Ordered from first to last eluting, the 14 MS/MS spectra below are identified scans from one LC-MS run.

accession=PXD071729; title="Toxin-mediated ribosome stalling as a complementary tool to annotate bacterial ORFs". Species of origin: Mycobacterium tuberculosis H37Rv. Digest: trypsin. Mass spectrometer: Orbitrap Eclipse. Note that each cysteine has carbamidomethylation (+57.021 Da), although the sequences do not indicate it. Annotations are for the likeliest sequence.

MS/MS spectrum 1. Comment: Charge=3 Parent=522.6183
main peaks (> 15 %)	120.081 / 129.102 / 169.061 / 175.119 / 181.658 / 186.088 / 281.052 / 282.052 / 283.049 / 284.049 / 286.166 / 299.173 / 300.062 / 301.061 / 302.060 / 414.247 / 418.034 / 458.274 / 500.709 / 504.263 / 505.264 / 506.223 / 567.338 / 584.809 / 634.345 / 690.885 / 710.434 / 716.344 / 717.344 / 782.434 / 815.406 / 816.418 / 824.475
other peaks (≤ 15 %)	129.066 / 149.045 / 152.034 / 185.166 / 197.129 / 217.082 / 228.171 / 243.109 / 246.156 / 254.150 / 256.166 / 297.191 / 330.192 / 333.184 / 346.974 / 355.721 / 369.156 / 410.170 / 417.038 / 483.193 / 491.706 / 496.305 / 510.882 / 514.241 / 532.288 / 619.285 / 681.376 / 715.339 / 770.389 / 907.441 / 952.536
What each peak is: y1 +R at 175.119; y2 +A at 246.156; y4 +PA at 414.247; y7 +PAK at 710.434; y7++ at 355.721; y8 +N at 824.475; y9 +Q at 952.536; y11++ +SE at 584.809; y12++ +V at 634.345; y13++ +I at 690.885; b2 +GQ at 186.088; b3 +I at 299.173; y10-H2O++ at 532.288; b2-NH3 at 169.061; internal PAK at 297.191
Proposed peptide: GQIVSEQNPAKPAAR
ID confidence: 99%
Precursor error: +0.6 ppm
Share of listed intensity explained: 33%
Cleavages seen: 9 of 14
Precursor neutral mass: 1564.833 Da

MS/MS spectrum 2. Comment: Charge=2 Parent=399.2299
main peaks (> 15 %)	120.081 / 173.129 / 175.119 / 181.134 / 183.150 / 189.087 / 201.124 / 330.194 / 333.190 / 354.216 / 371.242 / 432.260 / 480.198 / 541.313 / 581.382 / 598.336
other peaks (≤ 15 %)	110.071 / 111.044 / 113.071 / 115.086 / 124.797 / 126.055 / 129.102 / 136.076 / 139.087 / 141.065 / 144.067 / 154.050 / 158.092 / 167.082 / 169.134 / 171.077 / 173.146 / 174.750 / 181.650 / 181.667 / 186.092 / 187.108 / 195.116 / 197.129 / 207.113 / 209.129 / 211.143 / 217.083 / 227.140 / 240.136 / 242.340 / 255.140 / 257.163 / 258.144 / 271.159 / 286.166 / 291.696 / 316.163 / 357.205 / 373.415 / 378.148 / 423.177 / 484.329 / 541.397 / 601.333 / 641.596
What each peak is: y1 +R at 175.119; y3 +PV at 371.242; y4 +L at 484.329; y5 +P at 581.382; b2 +SE at 217.083; y1-NH3 at 158.092; y2-NH3 at 257.163; y3-NH3 at 354.216; a2 at 189.087
Proposed peptide: SEPLPVR
ID confidence: 90%
Precursor error: +1.2 ppm
Share of listed intensity explained: 27%
Cleavages seen: 4 of 6
Precursor neutral mass: 796.445 Da

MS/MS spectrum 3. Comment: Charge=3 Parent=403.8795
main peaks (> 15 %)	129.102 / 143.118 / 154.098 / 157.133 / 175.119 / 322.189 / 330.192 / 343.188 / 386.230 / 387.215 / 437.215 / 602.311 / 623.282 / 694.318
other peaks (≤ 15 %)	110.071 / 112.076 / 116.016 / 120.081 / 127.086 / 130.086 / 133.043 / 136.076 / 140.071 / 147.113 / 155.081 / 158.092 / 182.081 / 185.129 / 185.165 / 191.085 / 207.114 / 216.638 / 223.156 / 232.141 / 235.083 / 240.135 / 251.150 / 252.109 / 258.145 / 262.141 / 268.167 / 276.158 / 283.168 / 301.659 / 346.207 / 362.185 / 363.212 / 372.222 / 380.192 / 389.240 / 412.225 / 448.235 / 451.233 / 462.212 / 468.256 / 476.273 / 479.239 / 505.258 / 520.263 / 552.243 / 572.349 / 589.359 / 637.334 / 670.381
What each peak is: y1 +R at 175.119; y3++ +TR at 216.638; y6++ +YID at 412.225; y8++ +SE at 520.263; b3 +AVS at 258.145; y1-NH3 at 158.092; b3-H2O at 240.135; a2 at 143.118; Y immonium at 136.076
Proposed peptide: AVSEYIDTRR
ID confidence: 90%
Precursor error: +1.4 ppm
Share of listed intensity explained: 14%
Cleavages seen: 5 of 9
Precursor neutral mass: 1208.617 Da
Likely interfering peptide: LAADDFR, 2+, precursor 404.20. Ions: b2 at 185.129; y2 at 322.189; y3 at 437.215; y4 at 552.243; y5 at 623.282; y6 at 694.318

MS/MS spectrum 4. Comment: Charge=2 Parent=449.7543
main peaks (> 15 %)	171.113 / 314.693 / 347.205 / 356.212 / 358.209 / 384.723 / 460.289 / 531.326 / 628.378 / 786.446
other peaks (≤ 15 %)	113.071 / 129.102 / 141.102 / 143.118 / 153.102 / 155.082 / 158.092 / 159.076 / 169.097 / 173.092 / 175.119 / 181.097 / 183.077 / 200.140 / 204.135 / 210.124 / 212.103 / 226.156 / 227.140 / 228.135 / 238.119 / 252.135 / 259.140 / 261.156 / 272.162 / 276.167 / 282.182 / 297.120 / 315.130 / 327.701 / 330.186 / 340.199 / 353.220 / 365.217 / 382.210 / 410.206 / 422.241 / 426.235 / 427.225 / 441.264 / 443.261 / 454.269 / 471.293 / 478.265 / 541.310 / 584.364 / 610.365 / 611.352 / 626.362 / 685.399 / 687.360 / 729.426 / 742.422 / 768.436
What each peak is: y2 +GK at 204.135; y3 +G at 261.156; y4 +P at 358.209; y5 +I at 471.293; b3 +EAN at 315.130; y1-H2O at 129.102; y4-H2O at 340.199; y5-NH3 at 454.269; b2-H2O at 183.077; b3-H2O at 297.120; b4-H2O at 410.206; a2 at 173.092
Proposed peptide: EANLIPGGK
ID confidence: 90%
Precursor error: +2.3 ppm
Share of listed intensity explained: 11%
Cleavages seen: 5 of 8
Precursor neutral mass: 897.494 Da
Likely interfering peptide: IGTPALATR, 2+, precursor 450.27. Ions: b2 at 171.113; y1 at 175.119; b3 at 272.162; y2 at 276.167; y3 at 347.205; y4 at 460.289; y5 at 531.326; y6 at 628.378; y7 at 729.426; y8 at 786.446

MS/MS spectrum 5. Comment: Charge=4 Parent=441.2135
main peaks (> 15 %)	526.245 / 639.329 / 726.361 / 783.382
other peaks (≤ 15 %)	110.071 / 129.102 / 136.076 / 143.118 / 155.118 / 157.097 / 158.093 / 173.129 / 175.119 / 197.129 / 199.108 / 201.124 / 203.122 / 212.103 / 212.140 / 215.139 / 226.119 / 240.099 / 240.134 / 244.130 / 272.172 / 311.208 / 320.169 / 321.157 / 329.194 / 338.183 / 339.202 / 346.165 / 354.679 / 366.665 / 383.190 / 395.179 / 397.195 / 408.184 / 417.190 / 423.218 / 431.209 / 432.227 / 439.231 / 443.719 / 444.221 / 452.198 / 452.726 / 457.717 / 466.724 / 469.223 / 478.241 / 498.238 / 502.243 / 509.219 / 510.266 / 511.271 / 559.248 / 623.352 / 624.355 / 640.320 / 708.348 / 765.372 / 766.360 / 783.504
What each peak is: y1 +R at 175.119; y2 +P at 272.172; y3 +G at 329.194; y4 +D at 444.221; y5 +D at 559.248; b6++ at 366.665; b7++ +T at 417.190; b8++ +V at 466.724; b9++ +A at 502.243; y1-NH3 at 158.093; b7-H2O++ at 408.184; b8-H2O++ at 457.717; H immonium at 110.071
Proposed peptide: AAHWEHTVAVTDDGPR
ID confidence: 90%
Precursor error: +1.0 ppm
Share of listed intensity explained: 10%
Cleavages seen: 9 of 15
Precursor neutral mass: 1760.825 Da
Likely interfering peptide: VGSIGMYR, 2+, precursor 441.73. Ions: b2 at 157.097; b3 at 244.130; y2 at 338.183; y3 at 469.223; y4 at 526.245; y5 at 639.329; y6 at 726.361; y7 at 783.382

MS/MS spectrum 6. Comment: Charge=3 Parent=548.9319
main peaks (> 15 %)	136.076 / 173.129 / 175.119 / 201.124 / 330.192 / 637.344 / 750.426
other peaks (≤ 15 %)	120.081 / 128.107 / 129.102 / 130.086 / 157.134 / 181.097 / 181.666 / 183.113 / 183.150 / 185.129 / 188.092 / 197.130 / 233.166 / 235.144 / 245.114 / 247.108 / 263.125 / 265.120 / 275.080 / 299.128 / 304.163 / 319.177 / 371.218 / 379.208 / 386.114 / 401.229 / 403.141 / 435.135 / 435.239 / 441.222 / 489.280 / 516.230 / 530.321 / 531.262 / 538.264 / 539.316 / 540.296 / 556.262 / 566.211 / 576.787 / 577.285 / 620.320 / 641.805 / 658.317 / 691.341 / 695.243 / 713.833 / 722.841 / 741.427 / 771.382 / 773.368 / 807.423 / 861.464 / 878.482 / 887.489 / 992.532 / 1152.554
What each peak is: y1 +R at 175.119; y2 +E at 304.163; y3 +H at 441.222; y4 +V at 540.296; y5 +P at 637.344; y5++ at 319.177; y6 +L at 750.426; y7 +Q at 878.482; y8 +N at 992.532; y9 +C at 1152.554; y9++ at 576.787; y10++ +Y at 658.317; y11++ +E at 722.841; b2 +TV at 201.124; y5-NH3 at 620.320; y7-NH3 at 861.464; y11-H2O++ at 713.833; b2-H2O at 183.113; a2 at 173.129; internal PV at 197.130; internal CN at 275.080; internal CNQ at 403.141; Y immonium at 136.076; y9++ iso1 at 577.285
Proposed peptide: TVEYCNQLPVHER
ID confidence: 99%
Precursor error: +0.8 ppm
Share of listed intensity explained: 60%
Cleavages seen: 11 of 12
Precursor neutral mass: 1643.774 Da

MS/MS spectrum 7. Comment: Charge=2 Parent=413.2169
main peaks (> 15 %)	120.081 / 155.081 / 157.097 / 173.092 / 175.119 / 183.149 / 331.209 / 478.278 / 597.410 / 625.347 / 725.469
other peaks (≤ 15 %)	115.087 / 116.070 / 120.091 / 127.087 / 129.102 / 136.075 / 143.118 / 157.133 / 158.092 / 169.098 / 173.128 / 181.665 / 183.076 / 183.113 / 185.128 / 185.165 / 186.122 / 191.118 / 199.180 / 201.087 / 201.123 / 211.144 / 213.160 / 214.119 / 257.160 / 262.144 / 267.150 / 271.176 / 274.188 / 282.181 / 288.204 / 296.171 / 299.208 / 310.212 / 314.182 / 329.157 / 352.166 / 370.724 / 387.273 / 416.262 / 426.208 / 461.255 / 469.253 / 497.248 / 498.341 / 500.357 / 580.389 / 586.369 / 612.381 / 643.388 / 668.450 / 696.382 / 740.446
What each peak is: y1 +R at 175.119; y2 +V at 274.188; y3 +G at 331.209; y4 +F at 478.278; y5 +F at 625.347; y6 +A at 696.382; b2 +EA at 201.087; y1-NH3 at 158.092; y2-NH3 at 257.160; y3-NH3 at 314.182; y4-NH3 at 461.255; b2-H2O at 183.076; a2 at 173.092; internal GV-CO at 129.102; internal GV at 157.097; internal FFG at 352.166; F immonium at 120.081
Proposed peptide: EAFFGVR
ID confidence: 99%
Precursor error: +1.4 ppm
Share of listed intensity explained: 59%
Cleavages seen: 6 of 6
Precursor neutral mass: 824.419 Da
Likely interfering peptide: RGDPAPGGIGAIR, 3+, precursor 412.90. Ions: y2 at 288.204; b3 at 329.157; y4 at 416.262; b4 at 426.208; b5 at 497.248; y6 at 586.369; y7 at 643.388; y8 at 740.446

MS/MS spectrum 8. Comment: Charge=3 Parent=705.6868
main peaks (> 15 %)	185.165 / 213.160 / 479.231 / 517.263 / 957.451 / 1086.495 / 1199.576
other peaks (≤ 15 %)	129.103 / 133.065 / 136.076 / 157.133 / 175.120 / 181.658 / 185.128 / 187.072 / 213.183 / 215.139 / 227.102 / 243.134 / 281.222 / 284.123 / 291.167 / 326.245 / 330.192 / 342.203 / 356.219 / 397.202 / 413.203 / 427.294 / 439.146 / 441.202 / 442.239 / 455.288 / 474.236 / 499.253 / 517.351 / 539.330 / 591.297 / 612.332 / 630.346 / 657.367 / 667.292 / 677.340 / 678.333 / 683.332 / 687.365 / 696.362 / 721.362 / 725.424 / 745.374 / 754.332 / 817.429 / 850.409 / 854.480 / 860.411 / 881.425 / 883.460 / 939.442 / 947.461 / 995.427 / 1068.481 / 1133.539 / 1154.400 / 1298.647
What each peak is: y1 +R at 175.120; y6 at 721.362; y7 +E at 850.409; y8 +P at 947.461; y8++ at 474.236; y10 +GE at 1133.539; b6 at 612.332; b7 +L at 725.424; y6-CH4SO at 657.367; y8-CH4SO at 883.460; y8-CH4SO++ at 442.239
Proposed peptide: QVVEGVLAGEGEPEQVM(+15.99)TAR
ID confidence: 90%
Precursor error: +3.4 ppm
Share of listed intensity explained: 8%
Cleavages seen: 7 of 19
Precursor neutral mass: 2114.039 Da
Likely interfering peptide: IVLEPDDIPESGK, 2+, precursor 706.37. Ions: b2 at 213.160; y3 at 291.167; b3 at 326.245; b4 at 455.288; y5 at 517.263; y6 at 630.346; y7 at 745.374; y9 at 957.451; y10 at 1086.495; y11 at 1199.576; y12 at 1298.647

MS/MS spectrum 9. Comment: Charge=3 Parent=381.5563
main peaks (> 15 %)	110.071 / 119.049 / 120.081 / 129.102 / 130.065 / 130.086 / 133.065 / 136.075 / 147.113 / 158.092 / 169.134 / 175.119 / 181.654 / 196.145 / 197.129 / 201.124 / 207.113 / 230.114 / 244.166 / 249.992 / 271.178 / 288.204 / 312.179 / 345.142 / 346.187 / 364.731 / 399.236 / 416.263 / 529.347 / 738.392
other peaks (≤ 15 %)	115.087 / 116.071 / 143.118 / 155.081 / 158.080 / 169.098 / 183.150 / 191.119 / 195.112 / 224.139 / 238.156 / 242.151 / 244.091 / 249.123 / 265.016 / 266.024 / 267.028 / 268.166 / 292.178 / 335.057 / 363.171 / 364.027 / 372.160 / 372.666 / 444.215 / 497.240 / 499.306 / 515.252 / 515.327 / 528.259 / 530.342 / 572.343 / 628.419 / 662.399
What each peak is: y1 +R at 175.119; y2 +L at 288.204; y3 +Q at 416.263; y4 +L at 529.347; y5 +V at 628.419; b2 +TQ at 230.114; b3 +D at 345.142; b4 +V at 444.215; b5 +A at 515.252; y1-NH3 at 158.092; y2-NH3 at 271.178; y3-NH3 at 399.236; b5-H2O at 497.240
Proposed peptide: TQDVAVLQLR
ID confidence: 99%
Precursor error: +1.4 ppm
Share of listed intensity explained: 27%
Cleavages seen: 8 of 9
Precursor neutral mass: 1141.647 Da

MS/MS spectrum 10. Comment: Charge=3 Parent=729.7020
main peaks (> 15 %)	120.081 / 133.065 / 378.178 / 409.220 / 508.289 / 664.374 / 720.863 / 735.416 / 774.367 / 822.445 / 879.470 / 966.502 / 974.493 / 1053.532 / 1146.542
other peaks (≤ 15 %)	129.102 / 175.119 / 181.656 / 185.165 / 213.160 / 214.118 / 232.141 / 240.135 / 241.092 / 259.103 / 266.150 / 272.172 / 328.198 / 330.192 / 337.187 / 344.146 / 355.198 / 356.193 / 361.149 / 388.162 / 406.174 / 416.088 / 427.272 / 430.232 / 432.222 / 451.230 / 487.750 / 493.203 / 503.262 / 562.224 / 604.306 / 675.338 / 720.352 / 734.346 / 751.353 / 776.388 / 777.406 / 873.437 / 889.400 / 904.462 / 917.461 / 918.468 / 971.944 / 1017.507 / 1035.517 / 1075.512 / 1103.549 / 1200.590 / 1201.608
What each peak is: y1 +R at 175.119; y2 +G at 232.141; y4 +AE at 432.222; y5 +A at 503.262; y6 +T at 604.306; y7 +A at 675.338; y8 +T at 776.388; y10 +PT at 974.493; y10++ at 487.750; y12 +GD at 1146.542; b3 +GGV at 214.118; b5 +AA at 356.193; a5 at 328.198
Proposed peptide: GGVAAVSETGVLGDPTTATAAEGR
ID confidence: 90%
Precursor error: +1.2 ppm
Share of listed intensity explained: 15%
Cleavages seen: 11 of 23
Precursor neutral mass: 2186.084 Da

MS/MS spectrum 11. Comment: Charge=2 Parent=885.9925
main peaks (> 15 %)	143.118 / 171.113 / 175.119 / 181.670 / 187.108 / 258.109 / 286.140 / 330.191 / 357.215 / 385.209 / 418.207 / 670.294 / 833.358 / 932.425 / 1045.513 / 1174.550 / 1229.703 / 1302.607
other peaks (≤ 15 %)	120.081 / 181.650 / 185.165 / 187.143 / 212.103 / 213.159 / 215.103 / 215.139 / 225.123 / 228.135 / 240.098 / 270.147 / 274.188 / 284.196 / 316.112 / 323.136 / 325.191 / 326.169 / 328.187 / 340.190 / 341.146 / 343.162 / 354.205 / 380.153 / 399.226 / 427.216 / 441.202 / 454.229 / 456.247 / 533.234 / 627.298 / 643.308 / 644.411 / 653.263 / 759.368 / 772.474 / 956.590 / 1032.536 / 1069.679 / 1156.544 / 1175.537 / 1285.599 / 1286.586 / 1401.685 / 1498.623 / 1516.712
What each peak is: y1 +R at 175.119; y2 +V at 274.188; y6 at 644.411; y7 +Q at 772.474; y9 +AL at 956.590; y10 +L at 1069.679; y11 +C at 1229.703
Proposed peptide: IAEDICLALQGSLLVR
ID confidence: 90%
Precursor error: -0.3 ppm
Share of listed intensity explained: 10%
Cleavages seen: 7 of 15
Precursor neutral mass: 1769.970 Da
Likely interfering peptide: VADVLGIEQTIDVQELVYHDQDR, 3+, precursor 885.78. Ions: b2 at 171.113; b3 at 286.140; b4 at 385.209; y3 at 418.207; y4 at 533.234; y5 at 670.294; y6 at 833.358; y7 at 932.425; y8 at 1045.513; y9 at 1174.550; y10 at 1302.607; y11 at 1401.685; y12 at 1516.712

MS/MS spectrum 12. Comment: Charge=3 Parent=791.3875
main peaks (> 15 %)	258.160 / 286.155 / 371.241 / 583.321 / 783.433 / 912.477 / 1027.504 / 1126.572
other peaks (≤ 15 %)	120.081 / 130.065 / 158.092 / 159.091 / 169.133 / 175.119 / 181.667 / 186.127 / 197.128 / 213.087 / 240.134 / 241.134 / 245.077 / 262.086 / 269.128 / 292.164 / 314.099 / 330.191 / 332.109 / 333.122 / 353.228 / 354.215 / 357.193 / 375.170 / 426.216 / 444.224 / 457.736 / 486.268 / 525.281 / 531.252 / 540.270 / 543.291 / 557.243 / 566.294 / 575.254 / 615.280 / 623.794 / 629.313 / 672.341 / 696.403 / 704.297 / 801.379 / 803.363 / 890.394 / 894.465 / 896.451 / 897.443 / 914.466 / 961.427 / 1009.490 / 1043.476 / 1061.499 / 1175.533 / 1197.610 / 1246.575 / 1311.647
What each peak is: y1 +R at 175.119; y3 +PV at 371.241; y3++ at 186.127; y4 +D at 486.268; y5 +P at 583.321; y5++ at 292.164; y6 +I at 696.403; y7 +S at 783.433; y8 +E at 912.477; y9 +D at 1027.504; y10 +V at 1126.572; y11 +A at 1197.610; y12 +N at 1311.647; b2 +WV at 286.155; b3 +A at 357.193; b4 +S at 444.224; b5 +V at 543.291; b6 +E at 672.341; b7 +E at 801.379; b8 +L at 914.466; b9 +M(+15.99) at 1061.499; b10 +N at 1175.533; b11 +A at 1246.575; y1-NH3 at 158.092; y3-H2O at 353.228; y3-NH3 at 354.215; y5-NH3 at 566.294; y8-H2O at 894.465; y9-H2O at 1009.490; b4-H2O at 426.216; b5-H2O at 525.281; b8-H2O at 896.451; b9-H2O at 1043.476; a2 at 258.160; internal PV-CO at 169.133; internal PV at 197.128; internal PD at 213.087; internal DE at 245.077; internal M(+15.99)N at 262.086; internal DES-H2O at 314.099; internal DES at 332.109; internal M(+15.99)NA at 333.122; internal LM(+15.99)N at 375.170; W immonium at 159.091
Proposed peptide: WVASVEELM(+15.99)NAVDESIPDPVR
ID confidence: 99%
Precursor error: +1.7 ppm
Share of listed intensity explained: 87%
Cleavages seen: 18 of 20
Precursor neutral mass: 2371.141 Da

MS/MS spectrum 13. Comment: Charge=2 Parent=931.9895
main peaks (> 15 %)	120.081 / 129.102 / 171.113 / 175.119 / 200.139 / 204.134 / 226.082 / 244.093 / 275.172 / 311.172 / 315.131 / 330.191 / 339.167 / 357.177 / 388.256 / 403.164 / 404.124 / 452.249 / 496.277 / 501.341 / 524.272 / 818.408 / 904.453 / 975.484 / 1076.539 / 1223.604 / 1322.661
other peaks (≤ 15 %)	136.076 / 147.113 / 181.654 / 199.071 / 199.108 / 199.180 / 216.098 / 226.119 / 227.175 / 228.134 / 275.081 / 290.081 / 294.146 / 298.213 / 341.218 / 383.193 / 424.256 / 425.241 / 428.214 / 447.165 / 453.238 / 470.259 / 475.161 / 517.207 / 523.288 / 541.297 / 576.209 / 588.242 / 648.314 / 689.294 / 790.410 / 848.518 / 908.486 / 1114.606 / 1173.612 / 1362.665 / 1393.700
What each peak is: y1 +K at 147.113; y2 +G at 204.134; y3 +A at 275.172; y4 +L at 388.256; y5 +I at 501.341; y7 +CE at 790.410; y8 +N at 904.453; y9 +A at 975.484; y10 +T at 1076.539; y11 +F at 1223.604; y12 +V at 1322.661; y13 +A at 1393.700; b2 +EN at 244.093; b3 +L at 357.177; b4 +L at 470.259; b5 +A at 541.297; y1-H2O at 129.102; b2-H2O at 226.082; b3-H2O at 339.167; b4-H2O at 452.249; b4-NH3 at 453.238; b5-H2O at 523.288; b5-NH3 at 524.272; a2 at 216.098; internal AV at 171.113; internal LL-CO at 199.180; internal NL-CO at 200.139; internal LL at 227.175; internal NL at 228.134; internal NC at 275.081; internal CE at 290.081; internal LLA at 298.213; internal NLL at 341.218; internal CEI at 403.164; internal NCE at 404.124; internal TANC at 447.165; internal ANCE at 475.161; internal NCEI at 517.207; F immonium at 120.081
Proposed peptide: ENLLAVFTANCEILAGK
ID confidence: 99%
Precursor error: +2.0 ppm
Share of listed intensity explained: 70%
Cleavages seen: 14 of 16
Precursor neutral mass: 1861.964 Da

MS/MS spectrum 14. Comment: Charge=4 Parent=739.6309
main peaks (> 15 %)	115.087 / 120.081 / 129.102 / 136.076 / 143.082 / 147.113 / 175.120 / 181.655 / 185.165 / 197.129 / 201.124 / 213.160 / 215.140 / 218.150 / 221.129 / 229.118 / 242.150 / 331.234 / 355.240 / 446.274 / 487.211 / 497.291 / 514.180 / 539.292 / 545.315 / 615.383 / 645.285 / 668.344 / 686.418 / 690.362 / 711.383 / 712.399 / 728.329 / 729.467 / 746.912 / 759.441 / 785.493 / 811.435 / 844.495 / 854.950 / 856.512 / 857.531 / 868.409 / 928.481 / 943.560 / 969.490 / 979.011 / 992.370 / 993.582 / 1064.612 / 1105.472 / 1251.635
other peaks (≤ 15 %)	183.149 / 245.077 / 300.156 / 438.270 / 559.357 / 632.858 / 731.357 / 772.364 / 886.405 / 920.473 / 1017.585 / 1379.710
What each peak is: y1 +K at 147.113; y2 +A at 218.150; y3 +L at 331.234; y6 +NGL at 615.383; y7 +A at 686.418; y8 +V at 785.493; y9 +A at 856.512; y10 +H at 993.582; y10++ at 497.291; y11 +A at 1064.612; y13++ +EA at 632.858; y14 +D at 1379.710; y14++ at 690.362; y15++ +L at 746.912; y16++ +E at 811.435; y17++ +S at 854.950; y18++ +F at 928.481; y19++ +T at 979.011; b2 +AA at 143.082; b3 +V at 242.150; b4 +I at 355.240; b9 at 886.405; y1-H2O at 129.102; y2-NH3 at 201.124; b9-H2O at 868.409; a2 at 115.087; internal VI-CO at 185.165; internal TL-H2O at 197.129; internal VI at 213.160; internal TL at 215.140; internal ID at 229.118; internal DE at 245.077; F immonium at 120.081
Proposed peptide: AAVIDEEGTLTFSELDEAAHAVANGLLAK
ID confidence: 99%
Precursor error: +2.4 ppm
Share of listed intensity explained: 61%
Cleavages seen: 20 of 28
Precursor neutral mass: 2954.494 Da